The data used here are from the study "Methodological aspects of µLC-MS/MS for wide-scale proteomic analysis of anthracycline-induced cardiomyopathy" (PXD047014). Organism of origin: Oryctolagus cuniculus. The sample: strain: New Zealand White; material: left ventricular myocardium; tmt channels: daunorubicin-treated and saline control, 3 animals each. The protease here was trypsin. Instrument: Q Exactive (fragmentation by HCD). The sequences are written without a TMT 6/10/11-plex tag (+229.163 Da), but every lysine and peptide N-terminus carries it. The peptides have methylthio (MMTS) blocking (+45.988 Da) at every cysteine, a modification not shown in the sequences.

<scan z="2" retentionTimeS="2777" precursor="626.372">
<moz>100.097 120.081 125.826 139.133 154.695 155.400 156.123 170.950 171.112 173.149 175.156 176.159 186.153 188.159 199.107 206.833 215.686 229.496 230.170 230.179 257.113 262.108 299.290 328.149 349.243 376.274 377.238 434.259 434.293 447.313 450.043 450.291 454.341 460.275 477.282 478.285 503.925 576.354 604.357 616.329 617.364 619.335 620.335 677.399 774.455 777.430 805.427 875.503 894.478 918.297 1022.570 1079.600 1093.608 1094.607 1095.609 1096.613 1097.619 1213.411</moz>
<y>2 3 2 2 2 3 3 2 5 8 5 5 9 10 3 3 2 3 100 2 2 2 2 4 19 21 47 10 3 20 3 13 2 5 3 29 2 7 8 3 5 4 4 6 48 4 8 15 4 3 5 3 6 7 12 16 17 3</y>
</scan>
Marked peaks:
  376.27 y1 +K
  447.31 y2 +A
  576.35 y3 +E
  677.40 y4 +T
  774.46 y5 +P
  875.50 y6 +T
  377.24 b1 +F
  478.29 b2 +T
  805.43 b5 +PTE
  460.28 b2-18
  349.24 a1
  450.29 a2
  777.43 a5
  617.36 prec-18^2
  171.11 internal TP-28
  199.11 internal TP
  328.15 internal PTE
  120.08 imm(F)
  230.17 intact tag
Sequences that fit:
  FTPTEAK	high, 99%
PTMs: only the fixed ones; Formula: C52[13C]8H96N10[15N]2O16; Share of listed intensity explained: 66%; From protein: Complement component C9 (C9, P48747); Position in protein: 244-250; Organism: Oryctolagus cuniculus; Measured neutral mass: 1250.729 Da